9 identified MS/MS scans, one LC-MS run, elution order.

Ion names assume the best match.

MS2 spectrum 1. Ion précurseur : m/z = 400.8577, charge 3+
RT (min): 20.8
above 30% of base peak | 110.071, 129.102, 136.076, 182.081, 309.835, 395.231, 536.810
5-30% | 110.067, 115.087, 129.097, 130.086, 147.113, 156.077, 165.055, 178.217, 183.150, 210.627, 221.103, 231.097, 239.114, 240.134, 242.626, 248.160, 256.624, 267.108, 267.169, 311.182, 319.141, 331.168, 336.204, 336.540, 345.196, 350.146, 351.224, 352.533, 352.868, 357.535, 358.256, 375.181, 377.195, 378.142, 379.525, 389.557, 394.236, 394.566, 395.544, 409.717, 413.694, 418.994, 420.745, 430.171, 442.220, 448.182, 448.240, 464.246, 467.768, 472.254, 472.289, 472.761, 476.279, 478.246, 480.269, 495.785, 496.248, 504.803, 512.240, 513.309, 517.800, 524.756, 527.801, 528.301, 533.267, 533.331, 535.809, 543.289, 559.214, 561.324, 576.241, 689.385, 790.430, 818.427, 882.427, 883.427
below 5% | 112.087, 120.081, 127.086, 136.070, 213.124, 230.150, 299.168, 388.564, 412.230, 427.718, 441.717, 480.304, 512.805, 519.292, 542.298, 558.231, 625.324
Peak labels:
m/z 182.081: y(1)
m/z 319.141: y(2)
m/z 448.182: y(3)
m/z 576.241: y(4)
m/z 413.694: y(6)²⁺
m/z 375.181: b(3)
m/z 512.240: b(4)
m/z 256.624: b(4)²⁺
m/z 625.324: b(5)
m/z 377.195: b(6)²⁺
m/z 882.427: b(7)
m/z 441.717: b(7)²⁺
m/z 430.171: y(3)-H2O
m/z 558.231: y(4)-H2O
m/z 559.214: y(4)-NH3
m/z 311.182: b(3)-CH4SO
m/z 448.240: b(4)-CH4SO
m/z 561.324: b(5)-CH4SO
m/z 689.385: b(6)-CH4SO
m/z 818.427: b(7)-CH4SO
m/z 379.525: precursor-CH4SO³⁺
m/z 110.071: immonium H
m/z 112.087: immonium R-NH3
m/z 136.076: immonium Y
m/z 883.427: b(7)+i
Likeliest peptide: AM(ox)RHIQEHY - very high, 99%
Elemental formula: C51H77N17O15S
Backbone bonds with an ion: 6 of 8
Measured neutral mass: 1199.551 Da

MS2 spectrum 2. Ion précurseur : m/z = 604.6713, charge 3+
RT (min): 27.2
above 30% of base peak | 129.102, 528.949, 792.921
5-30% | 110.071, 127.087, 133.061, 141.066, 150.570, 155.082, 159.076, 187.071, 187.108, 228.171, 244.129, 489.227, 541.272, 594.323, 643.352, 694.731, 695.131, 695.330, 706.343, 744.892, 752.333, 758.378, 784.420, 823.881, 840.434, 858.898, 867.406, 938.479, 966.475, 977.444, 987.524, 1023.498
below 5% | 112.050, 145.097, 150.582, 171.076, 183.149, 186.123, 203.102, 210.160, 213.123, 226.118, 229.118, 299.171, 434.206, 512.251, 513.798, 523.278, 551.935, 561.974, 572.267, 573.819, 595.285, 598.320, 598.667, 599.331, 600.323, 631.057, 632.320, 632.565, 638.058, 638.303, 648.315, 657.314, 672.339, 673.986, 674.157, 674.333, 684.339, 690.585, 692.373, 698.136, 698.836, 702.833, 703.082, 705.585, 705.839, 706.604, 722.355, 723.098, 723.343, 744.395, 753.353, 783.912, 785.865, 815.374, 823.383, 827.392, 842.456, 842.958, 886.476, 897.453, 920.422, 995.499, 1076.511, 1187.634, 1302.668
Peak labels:
m/z 203.102: y(2)
m/z 643.352: y(6)
m/z 758.378: y(7)
m/z 886.476: y(8)
m/z 987.524: y(9)
m/z 1187.634: y(11)
m/z 594.323: y(11)²⁺
m/z 1302.668: y(12)
m/z 744.395: y(14)²⁺
m/z 792.921: y(15)²⁺
m/z 528.949: y(15)³⁺
m/z 842.456: y(16)²⁺
m/z 561.974: y(16)³⁺
m/z 228.171: b(2)
m/z 783.912: y(15)-H2O²⁺
m/z 210.160: b(2)-H2O
m/z 598.667: precursor-H2O³⁺
m/z 598.320: internal PGKDTV
m/z 744.892: y(14)²⁺+i
m/z 842.958: y(16)²⁺+i
Likeliest peptide: KVPGKDTVTKDNGIRPS - very high, 99%
Elemental formula: C77H134N24O26
Backbone bonds with an ion: 10 of 16
Measured neutral mass: 1810.992 Da

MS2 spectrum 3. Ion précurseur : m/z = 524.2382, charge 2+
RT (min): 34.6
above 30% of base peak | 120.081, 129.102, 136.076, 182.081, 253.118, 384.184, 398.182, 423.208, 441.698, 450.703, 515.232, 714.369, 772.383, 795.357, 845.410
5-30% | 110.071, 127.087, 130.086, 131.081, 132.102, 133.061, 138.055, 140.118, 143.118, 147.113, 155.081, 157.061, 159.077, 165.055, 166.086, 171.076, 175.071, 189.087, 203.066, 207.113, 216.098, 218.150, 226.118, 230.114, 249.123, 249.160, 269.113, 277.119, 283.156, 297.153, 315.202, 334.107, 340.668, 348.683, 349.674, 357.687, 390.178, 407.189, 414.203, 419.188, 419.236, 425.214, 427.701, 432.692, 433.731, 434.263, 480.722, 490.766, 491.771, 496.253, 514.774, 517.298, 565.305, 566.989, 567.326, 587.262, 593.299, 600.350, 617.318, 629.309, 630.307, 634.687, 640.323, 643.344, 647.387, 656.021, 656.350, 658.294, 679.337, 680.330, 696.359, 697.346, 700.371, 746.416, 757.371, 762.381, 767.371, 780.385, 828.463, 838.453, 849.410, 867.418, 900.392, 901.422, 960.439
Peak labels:
m/z 166.086: y(1)
m/z 253.118: y(2)
m/z 390.178: y(3)
m/z 617.318: y(5)
m/z 714.369: y(6)
m/z 357.687: y(6)²⁺
m/z 845.410: y(7)
m/z 423.208: y(7)²⁺
m/z 960.439: y(8)
m/z 480.722: y(8)²⁺
m/z 203.066: b(2)
m/z 334.107: b(3)
m/z 587.262: b(5)
m/z 658.294: b(6)
m/z 795.357: b(7)
m/z 398.182: b(7)²⁺
m/z 441.698: b(8)²⁺
m/z 696.359: y(6)-H2O
m/z 697.346: y(6)-NH3
m/z 348.683: y(6)-H2O²⁺
m/z 414.203: y(7)-H2O²⁺
m/z 432.692: b(8)-H2O²⁺
m/z 175.071: a(2)
m/z 630.307: a(6)
m/z 515.232: precursor-H2O²⁺
m/z 110.071: immonium H
m/z 120.081: immonium F
Likeliest peptide: SDMPRAHSF - very high, 99%
Elemental formula: C44H66N14O14S
Backbone bonds with an ion: 8 of 8
Measured neutral mass: 1046.462 Da

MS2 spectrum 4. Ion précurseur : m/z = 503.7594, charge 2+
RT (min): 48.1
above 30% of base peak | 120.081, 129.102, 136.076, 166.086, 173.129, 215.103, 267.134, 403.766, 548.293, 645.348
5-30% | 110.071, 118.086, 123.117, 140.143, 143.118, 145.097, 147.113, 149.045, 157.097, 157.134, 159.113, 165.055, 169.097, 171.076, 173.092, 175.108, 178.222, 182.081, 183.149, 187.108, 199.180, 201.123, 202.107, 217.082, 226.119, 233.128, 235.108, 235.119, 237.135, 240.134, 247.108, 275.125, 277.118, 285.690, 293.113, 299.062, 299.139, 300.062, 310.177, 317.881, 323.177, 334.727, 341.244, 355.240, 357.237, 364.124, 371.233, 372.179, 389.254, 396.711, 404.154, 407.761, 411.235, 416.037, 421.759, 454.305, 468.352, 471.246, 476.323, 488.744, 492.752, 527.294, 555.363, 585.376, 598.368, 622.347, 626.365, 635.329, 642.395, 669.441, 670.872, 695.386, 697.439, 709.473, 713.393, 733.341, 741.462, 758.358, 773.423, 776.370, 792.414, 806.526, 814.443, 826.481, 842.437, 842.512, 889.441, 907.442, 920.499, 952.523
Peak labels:
m/z 118.086: y(1)
m/z 175.108: y(2)
m/z 411.235: y(4)
m/z 548.293: y(5)
m/z 645.348: y(6)
m/z 323.177: y(6)²⁺
m/z 792.414: y(7)
m/z 396.711: y(7)²⁺
m/z 907.442: y(8)
m/z 215.103: b(2)
m/z 733.341: b(6)
m/z 157.097: y(2)-H2O
m/z 187.108: a(2)
m/z 372.179: internal PHH
m/z 471.246: internal PHHV
m/z 110.071: immonium H
m/z 120.081: immonium F
Likeliest peptide: VDFPHHVGV - very high, 99%
Elemental formula: C47H67N13O12
Backbone bonds with an ion: 8 of 8
Measured neutral mass: 1005.504 Da
Likely co-fragmented peptide: KQKGLSVTF (2+), giving y(1) 166.086, y(2) 267.134, b(5) 555.363, b(6) 642.395, b(7) 741.462, b(8) 842.512

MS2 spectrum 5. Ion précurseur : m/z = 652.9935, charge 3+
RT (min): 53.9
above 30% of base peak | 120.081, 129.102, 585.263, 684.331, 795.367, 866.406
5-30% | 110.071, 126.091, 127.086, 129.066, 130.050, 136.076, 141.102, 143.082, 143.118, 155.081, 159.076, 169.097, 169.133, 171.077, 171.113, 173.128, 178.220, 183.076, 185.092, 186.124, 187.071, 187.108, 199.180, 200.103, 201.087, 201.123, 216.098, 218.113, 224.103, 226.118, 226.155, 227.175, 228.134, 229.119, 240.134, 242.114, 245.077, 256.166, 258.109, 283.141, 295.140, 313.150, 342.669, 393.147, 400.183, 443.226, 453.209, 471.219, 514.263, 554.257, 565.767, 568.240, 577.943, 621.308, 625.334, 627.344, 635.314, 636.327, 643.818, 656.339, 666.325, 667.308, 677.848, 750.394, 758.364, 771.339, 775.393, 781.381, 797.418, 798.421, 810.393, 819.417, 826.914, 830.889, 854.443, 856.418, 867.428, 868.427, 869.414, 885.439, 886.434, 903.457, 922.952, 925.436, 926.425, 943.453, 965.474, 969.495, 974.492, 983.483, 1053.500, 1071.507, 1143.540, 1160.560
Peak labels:
m/z 218.113: y(2)
m/z 775.393: y(7)
m/z 903.457: y(8)
m/z 974.492: y(9)
m/z 1160.560: y(11)
m/z 185.092: b(2)
m/z 313.150: b(3)
m/z 400.183: b(4)
m/z 471.219: b(5)
m/z 585.263: b(6)
m/z 684.331: b(7)
m/z 797.418: b(8)
m/z 854.443: b(9)
m/z 983.483: b(10)
m/z 826.914: b(16)²⁺
m/z 200.103: y(2)-H2O
m/z 201.087: y(2)-NH3
m/z 758.364: y(7)-NH3
m/z 885.439: y(8)-H2O
m/z 886.434: y(8)-NH3
m/z 443.226: y(8)-H2O²⁺
m/z 1143.540: y(11)-NH3
m/z 677.848: y(13)-H2O²⁺
m/z 295.140: b(3)-H2O
m/z 453.209: b(5)-H2O
m/z 568.240: b(6)-NH3
m/z 666.325: b(7)-H2O
m/z 667.308: b(7)-NH3
m/z 965.474: b(10)-H2O
m/z 656.339: a(7)
m/z 258.109: internal GEA
Likeliest peptide: PSQSANVLGEAQKLNDSQA - very high, 99%
Elemental formula: C80H133N25O32
Backbone bonds with an ion: 13 of 18
Measured neutral mass: 1955.959 Da

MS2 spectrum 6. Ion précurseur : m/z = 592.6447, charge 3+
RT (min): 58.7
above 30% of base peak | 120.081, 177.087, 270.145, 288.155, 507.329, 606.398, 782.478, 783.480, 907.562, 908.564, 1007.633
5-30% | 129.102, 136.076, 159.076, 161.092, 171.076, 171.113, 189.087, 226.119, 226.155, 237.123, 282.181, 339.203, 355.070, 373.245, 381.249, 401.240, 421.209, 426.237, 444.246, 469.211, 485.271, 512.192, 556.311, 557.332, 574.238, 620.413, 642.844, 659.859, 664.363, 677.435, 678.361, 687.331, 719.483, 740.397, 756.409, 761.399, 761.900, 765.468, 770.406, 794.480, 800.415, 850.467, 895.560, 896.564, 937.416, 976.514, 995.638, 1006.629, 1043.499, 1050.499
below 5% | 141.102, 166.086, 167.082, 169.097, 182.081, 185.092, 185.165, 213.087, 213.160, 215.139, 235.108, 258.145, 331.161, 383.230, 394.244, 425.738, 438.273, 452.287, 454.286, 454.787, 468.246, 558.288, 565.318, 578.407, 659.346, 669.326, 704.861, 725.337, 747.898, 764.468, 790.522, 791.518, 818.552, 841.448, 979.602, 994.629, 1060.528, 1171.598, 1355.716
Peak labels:
m/z 237.123: y(2)
m/z 421.209: y(4)
m/z 976.514: y(9)
m/z 331.161: b(3)
m/z 166.086: b(3)²⁺
m/z 444.246: b(4)
m/z 558.288: b(5)
m/z 687.331: b(6)
m/z 800.415: b(7)
m/z 1043.499: b(9)
m/z 1171.598: b(10)
m/z 642.844: b(11)²⁺
m/z 1355.716: b(12)
m/z 678.361: b(12)²⁺
m/z 770.406: b(14)²⁺
m/z 426.237: b(4)-H2O
m/z 669.326: b(6)-H2O
m/z 761.399: b(14)-H2O²⁺
m/z 282.181: internal IAP
m/z 485.271: internal KLNE
m/z 120.081: immonium F
m/z 761.900: b(14)-H2O²⁺+i
Likeliest peptide: SDKLNEINEKIAPSFA - very high, 99%
Elemental formula: C78H126N20O27
Backbone bonds with an ion: 10 of 15
Measured neutral mass: 1774.912 Da
Likely co-fragmented peptide: TSVLPKPALVAS (2+), giving y(2) 177.087, b(2) 189.087, b(3) 288.155, b(4) 401.240, y(6) 557.332, y(8) 782.478, b(8) 794.480, y(9) 895.560, b(9) 907.562, y(10) 994.629, b(10) 1006.629

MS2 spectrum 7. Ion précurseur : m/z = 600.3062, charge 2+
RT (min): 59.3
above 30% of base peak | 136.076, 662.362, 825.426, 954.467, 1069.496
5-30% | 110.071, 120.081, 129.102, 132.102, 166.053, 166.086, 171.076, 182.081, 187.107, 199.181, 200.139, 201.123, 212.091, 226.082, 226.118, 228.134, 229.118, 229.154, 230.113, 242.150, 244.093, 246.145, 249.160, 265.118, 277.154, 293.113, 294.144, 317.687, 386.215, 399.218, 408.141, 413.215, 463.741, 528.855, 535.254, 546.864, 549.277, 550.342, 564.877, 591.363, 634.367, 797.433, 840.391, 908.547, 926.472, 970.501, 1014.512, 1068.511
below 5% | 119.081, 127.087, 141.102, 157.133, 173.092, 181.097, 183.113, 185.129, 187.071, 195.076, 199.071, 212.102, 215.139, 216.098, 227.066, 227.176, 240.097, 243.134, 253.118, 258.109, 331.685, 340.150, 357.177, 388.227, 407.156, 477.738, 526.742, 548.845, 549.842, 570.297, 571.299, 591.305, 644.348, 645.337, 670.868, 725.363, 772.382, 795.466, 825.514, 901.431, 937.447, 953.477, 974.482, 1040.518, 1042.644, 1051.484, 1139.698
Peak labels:
m/z 132.102: y(1)
m/z 246.145: y(2)
m/z 970.501: y(7)
m/z 230.113: b(2)
m/z 386.215: b(3)
m/z 549.277: b(4)
m/z 662.362: b(5)
m/z 331.685: b(5)²⁺
m/z 825.426: b(6)
m/z 413.215: b(6)²⁺
m/z 954.467: b(7)
m/z 477.738: b(7)²⁺
m/z 1068.511: b(8)
m/z 228.134: y(2)-H2O
m/z 229.118: y(2)-NH3
m/z 357.177: y(3)-H2O
m/z 953.477: y(7)-NH3
m/z 212.102: b(2)-H2O
m/z 644.348: b(5)-H2O
m/z 645.337: b(5)-NH3
m/z 937.447: b(7)-NH3
m/z 1051.484: b(8)-NH3
m/z 634.367: a(5)
m/z 797.433: a(6)
m/z 926.472: a(7)
m/z 1040.518: a(8)
m/z 591.305: precursor-H2O²⁺
m/z 216.098: internal EN-CO
m/z 226.082: internal EN-H2O
m/z 244.093: internal EN
m/z 249.160: internal YL-CO
m/z 265.118: internal YE-CO
m/z 277.154: internal YL
m/z 293.113: internal YE
m/z 407.156: internal YEN
m/z 136.076: immonium Y
Likeliest peptide: TQRYLYENL - very high, 99%
Elemental formula: C54H82N14O17
Backbone bonds with an ion: 7 of 8
Measured neutral mass: 1198.598 Da

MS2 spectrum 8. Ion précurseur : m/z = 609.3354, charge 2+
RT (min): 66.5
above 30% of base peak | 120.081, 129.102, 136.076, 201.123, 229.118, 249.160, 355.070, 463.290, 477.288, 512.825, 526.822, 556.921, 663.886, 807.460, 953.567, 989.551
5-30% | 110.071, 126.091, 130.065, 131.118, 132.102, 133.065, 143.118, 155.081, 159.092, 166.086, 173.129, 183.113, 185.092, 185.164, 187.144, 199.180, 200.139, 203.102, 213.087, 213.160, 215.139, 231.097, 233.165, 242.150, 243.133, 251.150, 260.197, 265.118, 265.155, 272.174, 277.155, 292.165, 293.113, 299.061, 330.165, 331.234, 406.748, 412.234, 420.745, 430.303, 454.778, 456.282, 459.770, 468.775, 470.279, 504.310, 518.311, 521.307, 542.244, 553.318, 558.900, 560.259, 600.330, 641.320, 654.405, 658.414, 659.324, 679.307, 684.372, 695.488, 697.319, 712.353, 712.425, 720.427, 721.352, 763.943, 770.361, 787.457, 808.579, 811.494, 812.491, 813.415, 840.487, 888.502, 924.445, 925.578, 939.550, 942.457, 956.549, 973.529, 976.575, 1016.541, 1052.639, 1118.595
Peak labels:
m/z 132.102: y(1)
m/z 260.197: y(2)
m/z 331.234: y(3)
m/z 430.303: y(4)
m/z 658.414: y(6)
m/z 787.457: y(7)
m/z 888.502: y(8)
m/z 989.551: y(9)
m/z 1118.595: y(10)
m/z 229.118: b(2)
m/z 330.165: b(3)
m/z 560.259: b(5)
m/z 542.244: b(5)-H2O
m/z 770.361: b(7)-H2O
m/z 201.123: a(2)
m/z 600.330: precursor-H2O²⁺
Likeliest peptide: VETTEDLVAKL - very high, 99%
Elemental formula: C53H92N12O20
Backbone bonds with an ion: 9 of 10
Measured neutral mass: 1216.656 Da
Likely co-fragmented peptide: LQKRQWIVF (2+), giving y(1) 166.086, b(2) 242.150, y(2) 265.155, b(5) 654.405, b(6) 840.487, b(7) 953.567, y(7) 976.575, b(8) 1052.639

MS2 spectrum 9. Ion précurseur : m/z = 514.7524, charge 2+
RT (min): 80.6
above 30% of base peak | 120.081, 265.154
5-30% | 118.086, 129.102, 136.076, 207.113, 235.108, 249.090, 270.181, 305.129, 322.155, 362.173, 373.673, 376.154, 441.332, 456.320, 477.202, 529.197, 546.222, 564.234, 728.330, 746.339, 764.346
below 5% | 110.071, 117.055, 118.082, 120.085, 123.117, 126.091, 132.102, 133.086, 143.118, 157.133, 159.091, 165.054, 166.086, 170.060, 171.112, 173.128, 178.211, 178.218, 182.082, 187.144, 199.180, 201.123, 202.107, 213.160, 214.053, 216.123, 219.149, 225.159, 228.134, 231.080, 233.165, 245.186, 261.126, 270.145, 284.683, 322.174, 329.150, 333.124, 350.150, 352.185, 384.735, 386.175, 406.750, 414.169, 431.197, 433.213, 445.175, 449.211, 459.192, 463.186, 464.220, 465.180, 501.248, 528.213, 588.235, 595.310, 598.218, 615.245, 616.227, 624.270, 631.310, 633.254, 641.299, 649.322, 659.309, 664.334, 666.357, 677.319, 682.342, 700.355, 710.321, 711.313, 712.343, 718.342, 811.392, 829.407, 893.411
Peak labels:
m/z 118.086: y(1)
m/z 265.154: y(2)
m/z 352.185: y(3)
m/z 249.090: b(2)
m/z 362.173: b(3)
m/z 477.202: b(4)
m/z 564.234: b(5)
m/z 677.319: b(6)
m/z 764.346: b(7)
m/z 649.322: y(6)-H2O
m/z 231.080: b(2)-H2O
m/z 459.192: b(4)-H2O
m/z 546.222: b(5)-H2O
m/z 659.309: b(6)-H2O
m/z 700.355: b(7)-CH4SO
m/z 746.339: b(7)-H2O
m/z 893.411: b(8)-H2O
m/z 173.128: internal SL-CO
m/z 201.123: internal SL
m/z 207.113: internal SF-CO
m/z 235.108: internal SF
m/z 261.126: internal M(ox)L
m/z 376.154: internal M(ox)LD
m/z 463.186: internal M(ox)LDS
m/z 120.081: immonium F
Likeliest peptide: TM(ox)LDSLSFV - very high, 99%
Elemental formula: C45H73N9O16S
Backbone bonds with an ion: 7 of 8
Measured neutral mass: 1027.490 Da

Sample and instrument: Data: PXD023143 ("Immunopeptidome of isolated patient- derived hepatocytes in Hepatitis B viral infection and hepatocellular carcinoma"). The sample originates from Homo sapiens. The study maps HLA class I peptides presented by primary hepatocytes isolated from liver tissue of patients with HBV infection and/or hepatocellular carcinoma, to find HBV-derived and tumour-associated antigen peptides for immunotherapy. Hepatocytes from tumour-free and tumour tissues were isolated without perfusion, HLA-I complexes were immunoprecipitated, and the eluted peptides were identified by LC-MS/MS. Recorded for this sample: extract: HLA-I bound peptides (immunoprecipitation). Data were acquired on peptides that had not been treated with a protease. Note that the data were acquired on Orbitrap Fusion Lumos with HCD fragmentation.